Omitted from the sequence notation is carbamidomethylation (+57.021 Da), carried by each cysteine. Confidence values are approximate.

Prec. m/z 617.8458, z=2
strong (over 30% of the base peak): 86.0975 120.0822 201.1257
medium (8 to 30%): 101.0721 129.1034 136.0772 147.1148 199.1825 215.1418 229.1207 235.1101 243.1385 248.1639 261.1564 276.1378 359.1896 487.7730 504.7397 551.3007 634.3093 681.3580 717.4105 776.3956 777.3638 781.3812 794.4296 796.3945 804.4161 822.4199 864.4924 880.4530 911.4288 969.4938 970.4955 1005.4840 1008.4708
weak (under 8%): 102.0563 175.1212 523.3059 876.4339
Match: LEQFATVVEAK
Reliability: toss-up
Close rivals: none
Measured neutral mass: 1233.677 Da
Fragment matches: 86.10 imm(L/I), 101.07 imm(Q), 102.06 imm(E), 120.08 imm(F), 129.10 y1-H2O, 147.11 y1, 201.13 y2-NH3, 215.14 a2, 243.14 b2, 487.77 y9-H2O^2, 717.41 y7, 864.49 y8

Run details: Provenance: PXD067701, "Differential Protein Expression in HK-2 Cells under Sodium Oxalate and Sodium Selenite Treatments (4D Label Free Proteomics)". The sample was prepared from Homo sapiens. Sample details: strain: HK-2; material: cells; treatment: sodium oxalate. Proteolytic enzyme: trypsin. The instrument was Q Exactive, and the fragmentation method was HCD.